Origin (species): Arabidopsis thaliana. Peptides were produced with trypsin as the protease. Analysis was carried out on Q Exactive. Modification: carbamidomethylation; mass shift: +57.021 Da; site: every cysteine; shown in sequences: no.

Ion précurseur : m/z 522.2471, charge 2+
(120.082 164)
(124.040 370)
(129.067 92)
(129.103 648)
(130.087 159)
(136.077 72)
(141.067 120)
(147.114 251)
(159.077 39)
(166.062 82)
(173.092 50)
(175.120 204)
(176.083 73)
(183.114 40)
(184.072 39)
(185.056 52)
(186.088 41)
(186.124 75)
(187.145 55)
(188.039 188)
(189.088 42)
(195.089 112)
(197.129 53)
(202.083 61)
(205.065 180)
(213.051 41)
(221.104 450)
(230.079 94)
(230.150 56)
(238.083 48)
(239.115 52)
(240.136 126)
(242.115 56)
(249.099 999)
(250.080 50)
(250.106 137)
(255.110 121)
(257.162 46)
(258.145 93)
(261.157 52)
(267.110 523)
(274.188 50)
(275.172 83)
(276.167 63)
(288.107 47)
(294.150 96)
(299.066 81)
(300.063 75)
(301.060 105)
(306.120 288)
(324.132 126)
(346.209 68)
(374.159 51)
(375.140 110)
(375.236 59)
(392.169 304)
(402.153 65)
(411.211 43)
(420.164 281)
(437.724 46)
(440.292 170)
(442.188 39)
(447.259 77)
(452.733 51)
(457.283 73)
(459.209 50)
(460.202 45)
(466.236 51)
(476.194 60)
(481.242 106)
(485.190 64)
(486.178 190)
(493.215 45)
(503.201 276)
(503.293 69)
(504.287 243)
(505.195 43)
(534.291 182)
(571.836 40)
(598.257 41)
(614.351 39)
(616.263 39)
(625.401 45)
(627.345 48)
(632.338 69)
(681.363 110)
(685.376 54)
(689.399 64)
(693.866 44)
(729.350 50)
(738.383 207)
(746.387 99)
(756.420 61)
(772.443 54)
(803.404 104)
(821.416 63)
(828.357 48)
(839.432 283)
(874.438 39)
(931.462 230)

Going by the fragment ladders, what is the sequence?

With m/z 522.2471 and charge 2+, the precursor has a neutral mass of 1042.480 Da.

y ladder as read from the C-terminus, with water plus a proton (19.018) as the base:
y1 147.114: +128.096 = K
y2 275.172: +128.058 = Q
y3 346.209: +71.037 = A
y4 447.259: +101.050 = T
y5 534.291: +87.032 = S
y6 681.363: +147.072 = F
y7 738.383: +57.020 = G
y8 839.432: +101.049 = T
Taking the last y ion from MH+ leaves 204.05 = a gap consistent with G + M(+15.99)

These steps get as far as <gap 204.05>TGFSTAQK, leaving the gaps open.

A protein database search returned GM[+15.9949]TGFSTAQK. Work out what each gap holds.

GM[+15.9949] accounts for the 204.05 gap (calc. 204.057).
Total: 1042.475 Da calculated, 1042.480 Da from the precursor.

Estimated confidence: high, 99%
Ions assigned: [(147.11, "y1"), (275.17, "y2"), (346.21, "y3"), (447.26, "y4"), (534.29, "y5"), (681.36, "y6"), (738.38, "y7"), (839.43, "y8"), (205.07, "b2"), (129.10, "y1-H2O"), (130.09, "y1-NH3"), (257.16, "y2-H2O"), (258.15, "y2-NH3"), (821.42, "y8-H2O"), (411.21, "y8-H2O 2+"), (141.07, "b2-CH4SO"), (242.12, "b3-CH4SO"), (288.11, "b3-H2O"), (120.08, "imm(F)")]